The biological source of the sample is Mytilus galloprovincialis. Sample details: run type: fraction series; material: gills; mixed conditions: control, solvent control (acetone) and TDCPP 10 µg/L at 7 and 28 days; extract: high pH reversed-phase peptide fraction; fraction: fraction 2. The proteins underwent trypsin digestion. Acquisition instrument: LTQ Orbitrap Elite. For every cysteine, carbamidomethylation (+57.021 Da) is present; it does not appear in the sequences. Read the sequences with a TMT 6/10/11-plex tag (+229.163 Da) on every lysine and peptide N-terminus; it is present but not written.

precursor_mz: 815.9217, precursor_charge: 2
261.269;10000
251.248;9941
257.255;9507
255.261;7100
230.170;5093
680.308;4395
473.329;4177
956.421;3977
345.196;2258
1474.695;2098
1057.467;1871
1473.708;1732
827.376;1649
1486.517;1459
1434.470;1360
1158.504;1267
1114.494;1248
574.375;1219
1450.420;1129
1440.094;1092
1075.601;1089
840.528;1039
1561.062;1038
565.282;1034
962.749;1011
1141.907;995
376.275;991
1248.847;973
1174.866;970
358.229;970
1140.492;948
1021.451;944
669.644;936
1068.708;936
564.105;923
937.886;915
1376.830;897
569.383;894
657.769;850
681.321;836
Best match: DYGDFETTPK
Estimated confidence: near certain, 99%
Monoisotopic mass: 1629.8292 Da
Precursor error: -0.2 ppm
Intensity explained: 30%
From protein: Uncharacterized protein (MGAL_10B028609, A0A8B6DTP8)
Position in protein: 184-193
Observed mass: 1629.829 Da
Order taken from the database: Y2-G3
Marked peaks: 376.275 is y1 +K, 473.329 is y2 +P, 574.375 is y3 +T, 345.196 is b1 +D, 565.282 is b3 +YG, 680.308 is b4 +D, 827.376 is b5 +F, 956.421 is b6 +E, 1057.467 is b7 +T, 1158.504 is b8 +T, 230.170 is cleaved tag